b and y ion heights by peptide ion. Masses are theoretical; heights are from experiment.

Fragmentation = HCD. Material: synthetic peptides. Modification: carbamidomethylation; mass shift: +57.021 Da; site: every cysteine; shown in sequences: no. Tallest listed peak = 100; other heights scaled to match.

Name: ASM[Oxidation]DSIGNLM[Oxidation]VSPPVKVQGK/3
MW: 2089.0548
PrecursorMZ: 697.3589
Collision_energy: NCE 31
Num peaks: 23
147.113 15 y(1)+
159.076 9 b(2)+
204.134 12 y(2)+
216.134 6 y(4)++
332.193 11 y(3)+
421.139 11 b(4)+
426.769 38 y(8)++
431.261 9 y(4)+
470.285 14 y(9)++
508.171 6 b(5)+
559.356 7 y(5)+
593.337 9 y(11)++
649.879 10 y(12)++
735.411 43 y(14)++
755.477 23 y(7)+
791.953 23 y(15)++
792.319 8 b(8)+
835.469 15 y(16)++
852.530 100 y(8)+
892.982 22 y(17)++
905.403 9 b(9)+
939.562 39 y(9)+
1038.631 19 y(10)+

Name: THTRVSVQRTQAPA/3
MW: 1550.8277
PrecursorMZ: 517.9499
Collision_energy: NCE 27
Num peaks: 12
187.108 48 y(2)+
239.114 9 b(2)+
258.145 3 y(3)+
341.685 2 b(6)++
496.263 3 b(4)+
533.299 2 b(9)++
643.352 2 y(6)+
647.852 19 b(11)++
657.368 38 y(12)++
683.371 100 b(12)++
725.897 4 y(13)++
771.411 4 y(7)+

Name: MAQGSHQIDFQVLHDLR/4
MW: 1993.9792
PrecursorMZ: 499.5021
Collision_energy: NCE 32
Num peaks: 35
175.119 11 y(1)+
203.085 23 b(2)+
270.648 29 y(4)++
288.203 100 y(2)+
327.190 19 y(5)++
331.143 4 b(3)+
370.661 1 b(7)++
376.724 8 y(6)++
403.230 22 y(3)+
427.203 1 b(8)++
440.754 4 y(7)++
484.716 3 b(9)++
507.604 11 y(12)+++
514.288 18 y(8)++
536.615 4 y(13)+++
540.289 78 y(4)+
555.622 17 y(14)+++
558.251 1 b(10)++
571.801 13 y(9)++
598.308 7 y(15)+++
612.256 1 b(6)+
621.987 34 y(16)+++
628.343 11 y(10)++
653.373 79 y(5)+
692.373 6 y(11)++
752.441 44 y(6)+
760.902 9 y(12)++
804.418 2 y(13)++
832.929 12 y(14)++
880.500 9 y(7)+
1027.568 5 y(8)+
1115.494 1 b(10)+
1142.595 7 y(9)+
1255.679 3 y(10)+
1383.738 1 y(11)+

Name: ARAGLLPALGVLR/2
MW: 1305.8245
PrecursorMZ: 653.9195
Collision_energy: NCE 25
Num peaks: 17
175.119 85 y(1)+
228.146 51 b(2)+
288.203 13 y(2)+
444.293 11 y(4)+
460.787 23 b(10)++
510.322 19 b(11)++
540.350 9 y(11)++
582.372 29 b(6)+
618.401 13 y(12)++
725.467 100 y(7)+
838.551 23 y(8)+
863.546 19 b(9)+
920.568 22 b(10)+
1008.656 26 y(10)+
1019.636 23 b(11)+
1079.693 96 y(11)+
1132.720 68 b(12)+

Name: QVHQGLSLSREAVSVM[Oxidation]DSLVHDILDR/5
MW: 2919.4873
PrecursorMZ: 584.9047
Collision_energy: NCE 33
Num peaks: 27
175.119 56 y(1)+
228.134 14 b(2)+
290.146 6 y(2)+
365.193 16 b(3)+
384.704 54 y(6)++
403.230 21 y(3)+
434.238 15 y(7)++
476.910 18 y(12)+++
498.267 19 b(14)+++
516.314 27 y(4)+
534.296 45 y(9)++
550.273 11 b(5)+
580.302 12 b(16)+++
591.809 69 y(10)++
618.328 10 b(11)++
631.341 68 y(5)+
653.847 47 b(12)++
663.357 11 b(6)+
665.327 100 y(11)++
703.381 37 b(13)++
714.861 9 y(12)++
746.897 34 b(14)++
753.386 38 y(20)+++
768.400 84 y(6)+
867.468 41 y(7)+
980.552 13 y(8)+
1182.611 9 y(10)+

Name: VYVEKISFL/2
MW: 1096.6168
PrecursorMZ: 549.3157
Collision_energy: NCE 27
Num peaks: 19
132.102 11 y(1)+
263.139 69 b(2)+
279.170 8 y(2)+
362.207 5 b(3)+
366.202 2 y(3)+
410.234 1 b(7)++
418.250 4 y(7)++
479.286 2 y(4)+
483.768 1 b(8)++
491.250 2 b(4)+
499.781 6 y(8)++
607.381 15 y(5)+
619.345 2 b(5)+
732.429 4 b(6)+
736.424 41 y(6)+
819.461 7 b(7)+
835.492 100 y(7)+
966.529 4 b(8)+
998.556 20 y(8)+

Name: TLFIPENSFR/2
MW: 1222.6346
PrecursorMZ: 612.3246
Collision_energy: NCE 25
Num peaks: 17
175.119 1 y(1)+
215.139 28 b(2)+
322.187 1 y(2)+
362.207 52 b(3)+
375.182 17 y(6)++
409.219 1 y(3)+
431.725 3 y(7)++
475.292 7 b(4)+
505.259 1 y(8)++
523.262 2 y(4)+
561.801 1 y(9)++
572.344 1 b(5)+
652.305 1 y(5)+
749.358 100 y(6)+
862.442 13 y(7)+
1009.510 27 y(8)+
1122.594 1 y(9)+

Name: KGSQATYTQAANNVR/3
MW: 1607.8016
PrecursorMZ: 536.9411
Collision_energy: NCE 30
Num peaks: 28
137.081 2 b(3)++
175.119 7 y(1)+
186.124 1 b(2)+
273.156 3 b(3)+
274.187 4 y(2)+
287.153 5 b(6)++
287.159 5 y(5)++
322.677 2 y(6)++
368.685 1 b(7)++
386.707 2 y(7)++
388.230 9 y(3)+
419.209 15 b(8)++
437.230 1 y(8)++
472.251 10 b(5)+
483.238 2 b(9)++
502.273 38 y(4)+
518.757 7 b(10)++
518.762 7 y(9)++
573.299 100 b(6)+
573.310 100 y(5)+
644.347 97 y(6)+
736.362 44 b(7)+
772.406 32 y(7)+
837.410 14 b(8)+
873.454 9 y(8)+
965.469 10 b(9)+
1036.506 5 b(10)+
1036.517 5 y(9)+

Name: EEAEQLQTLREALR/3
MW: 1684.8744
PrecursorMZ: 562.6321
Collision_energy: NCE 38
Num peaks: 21
175.119 38 y(1)+
259.092 14 b(2)+
288.203 3 y(2)+
322.696 5 y(5)++
330.130 2 b(3)+
359.240 15 y(3)+
379.238 7 y(6)++
429.761 30 y(7)++
459.172 1 b(4)+
488.283 10 y(4)+
493.791 54 y(8)++
550.333 91 y(9)++
614.362 100 y(10)++
644.384 1 y(5)+
678.883 59 y(11)++
714.402 91 y(12)++
757.468 1 y(6)+
778.923 8 y(13)++
858.516 1 y(7)+
986.574 1 y(8)+
1099.658 1 y(9)+

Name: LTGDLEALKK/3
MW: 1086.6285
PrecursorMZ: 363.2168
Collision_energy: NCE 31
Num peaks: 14
147.113 51 y(1)+
215.139 28 b(2)+
275.208 62 y(2)+
351.231 28 y(6)++
387.187 15 b(4)+
388.292 20 y(3)+
408.745 21 y(7)++
437.256 42 y(8)++
459.329 64 y(4)+
487.779 42 y(9)++
588.372 100 y(5)+
701.456 38 y(6)+
816.483 35 y(7)+
873.504 31 y(8)+

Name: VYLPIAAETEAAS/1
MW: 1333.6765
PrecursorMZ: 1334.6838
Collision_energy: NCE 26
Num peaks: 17
263.139 14 b(2)+
376.223 19 b(3)+
377.167 1 y(4)+
473.276 25 b(4)+
478.214 4 y(5)+
586.360 35 b(5)+
607.257 3 y(6)+
657.397 89 b(6)+
728.434 81 b(7)+
749.331 16 y(8)+
857.477 96 b(8)+
958.524 42 b(9)+
959.468 100 y(10)+
1072.552 23 y(11)+
1087.567 62 b(10)+
1158.604 87 b(11)+
1229.641 52 b(12)+

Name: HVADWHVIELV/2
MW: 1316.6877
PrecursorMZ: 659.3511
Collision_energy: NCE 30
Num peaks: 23
118.086 4 y(1)+
231.170 10 y(2)+
237.135 30 b(2)+
308.172 1 b(3)+
373.672 65 b(6)++
423.199 79 b(4)+
423.206 79 b(7)++
473.297 2 y(4)+
479.748 28 b(8)++
544.270 100 b(9)++
572.365 1 y(5)+
600.812 19 b(10)++
609.278 13 b(5)+
709.424 1 y(6)+
746.337 12 b(6)+
845.405 11 b(7)+
895.504 2 y(7)+
958.489 5 b(8)+
1010.531 1 y(8)+
1081.568 5 y(9)+
1087.532 4 b(9)+
1180.636 2 y(10)+
1200.616 1 b(10)+

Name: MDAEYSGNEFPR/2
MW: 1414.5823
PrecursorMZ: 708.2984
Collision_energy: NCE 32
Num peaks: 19
175.119 8 y(1)+
247.075 76 b(2)+
272.172 28 y(2)+
318.112 52 b(3)+
403.693 1 y(7)++
419.240 22 y(3)+
447.154 16 b(4)+
485.225 2 y(8)++
548.283 8 y(4)+
610.218 2 b(5)+
662.326 8 y(5)+
697.250 1 b(6)+
719.347 45 y(6)+
806.379 100 y(7)+
969.442 93 y(8)+
997.357 1 b(9)+
1098.485 28 y(9)+
1169.522 27 y(10)+
1284.549 17 y(11)+

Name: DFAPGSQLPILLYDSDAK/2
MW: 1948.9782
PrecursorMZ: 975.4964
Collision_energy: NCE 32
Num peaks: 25
147.113 4 y(1)+
218.150 12 y(2)+
263.103 35 b(2)+
333.177 3 y(3)+
334.140 7 b(3)+
420.209 14 y(4)+
431.193 1 b(4)+
488.214 1 b(5)+
535.236 14 y(5)+
567.806 2 y(10)++
575.246 1 b(6)+
698.299 26 y(6)+
703.305 2 b(7)+
808.930 19 y(15)++
811.383 19 y(7)+
816.389 3 b(8)+
844.449 3 y(16)++
924.467 16 y(8)+
1037.551 4 y(9)+
1134.604 100 y(10)+
1247.688 15 y(11)+
1375.747 3 y(12)+
1462.779 3 y(13)+
1519.800 5 y(14)+
1616.853 8 y(15)+